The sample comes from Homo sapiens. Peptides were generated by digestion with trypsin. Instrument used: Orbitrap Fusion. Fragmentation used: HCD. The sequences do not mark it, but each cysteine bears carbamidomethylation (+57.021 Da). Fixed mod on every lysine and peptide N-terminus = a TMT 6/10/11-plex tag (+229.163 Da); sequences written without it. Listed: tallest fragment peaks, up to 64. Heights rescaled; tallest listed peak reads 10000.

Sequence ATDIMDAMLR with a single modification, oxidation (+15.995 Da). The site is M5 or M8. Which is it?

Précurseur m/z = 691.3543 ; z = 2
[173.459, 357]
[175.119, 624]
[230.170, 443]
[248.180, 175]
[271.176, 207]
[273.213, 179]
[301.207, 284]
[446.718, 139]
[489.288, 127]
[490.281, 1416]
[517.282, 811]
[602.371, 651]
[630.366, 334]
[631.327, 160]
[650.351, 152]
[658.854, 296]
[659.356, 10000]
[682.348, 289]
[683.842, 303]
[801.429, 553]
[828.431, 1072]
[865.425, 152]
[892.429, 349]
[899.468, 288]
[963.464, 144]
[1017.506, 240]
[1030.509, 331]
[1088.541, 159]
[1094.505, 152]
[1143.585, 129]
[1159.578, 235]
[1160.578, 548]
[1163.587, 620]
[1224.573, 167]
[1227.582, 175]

It sits on M5: ATDIM[Oxidation]DAMLR. Placement on M5 fits y4 at 490.281, b6 at 892.429 and b7 at 963.464; placement on M8 does not.

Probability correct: 99%
Matched peaks: 175.119 (y1); 490.281 (y4); 865.425 (y7); 301.207 (b1); 517.282 (b3); 630.366 (b4); 892.429 (b6); 963.464 (b7); 1094.505 (b8); 271.176 (y2-NH3); 801.429 (y7-CH4SO); 1017.506 (y9-CH4SO); 828.431 (b6-CH4SO); 899.468 (b7-CH4SO); 1030.509 (b8-CH4SO); 1143.585 (b9-CH4SO); 273.213 (a1); 489.288 (a3); 602.371 (a4); 659.356 (precursor-CH4SO^2+); 682.348 (precursor-H2O^2+); 230.170 (tag ion)